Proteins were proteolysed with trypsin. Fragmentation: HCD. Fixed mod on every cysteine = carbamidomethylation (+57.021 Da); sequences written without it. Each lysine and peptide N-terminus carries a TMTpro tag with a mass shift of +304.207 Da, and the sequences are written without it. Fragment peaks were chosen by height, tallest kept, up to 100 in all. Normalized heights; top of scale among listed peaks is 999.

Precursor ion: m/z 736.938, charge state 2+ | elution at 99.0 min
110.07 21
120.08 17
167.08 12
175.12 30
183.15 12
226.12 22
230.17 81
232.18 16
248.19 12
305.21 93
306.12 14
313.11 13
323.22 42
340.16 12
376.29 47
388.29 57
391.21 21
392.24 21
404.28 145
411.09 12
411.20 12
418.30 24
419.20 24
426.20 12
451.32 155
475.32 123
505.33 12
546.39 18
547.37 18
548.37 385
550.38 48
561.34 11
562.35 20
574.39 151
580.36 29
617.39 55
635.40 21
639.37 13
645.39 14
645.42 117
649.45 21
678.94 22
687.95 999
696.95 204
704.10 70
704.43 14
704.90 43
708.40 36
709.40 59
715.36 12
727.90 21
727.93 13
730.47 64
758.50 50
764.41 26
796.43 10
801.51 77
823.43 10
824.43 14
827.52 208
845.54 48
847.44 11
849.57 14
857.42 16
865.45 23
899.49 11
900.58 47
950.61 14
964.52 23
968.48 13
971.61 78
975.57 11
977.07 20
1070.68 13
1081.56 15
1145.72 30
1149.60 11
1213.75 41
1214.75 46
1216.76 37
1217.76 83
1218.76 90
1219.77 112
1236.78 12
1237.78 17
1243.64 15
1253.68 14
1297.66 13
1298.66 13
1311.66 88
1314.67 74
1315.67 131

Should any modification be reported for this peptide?
Yes, the peptide bears phosphorylation on S6.

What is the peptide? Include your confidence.
- VAVALS(ph)PK	high, 99%

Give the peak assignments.
p-H3PO4++ 687.95, y2 548.37, b6-H3PO4 827.52, y1 451.32, b3 574.39, b1 404.28, b2 475.32, b4 645.42, intact tag 305.21, y7-H3PO4 971.61, y5-H3PO4 801.51, y4-H3PO4 730.47, y3-H3PO4 617.39, b5 758.50, y6-H3PO4 900.58, a1 376.29, a3 546.39, p-H2O++ 727.93, y3 715.36, y5 899.49

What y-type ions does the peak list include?
y1, y2, y3 and y5.

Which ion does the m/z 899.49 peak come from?
m/z 899.49 is identified as y5, representing the last 5 residues (ALSPK), charge 1+.

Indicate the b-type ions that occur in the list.
b1, b2, b3, b4 and b5.

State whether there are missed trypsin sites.
Count: 0.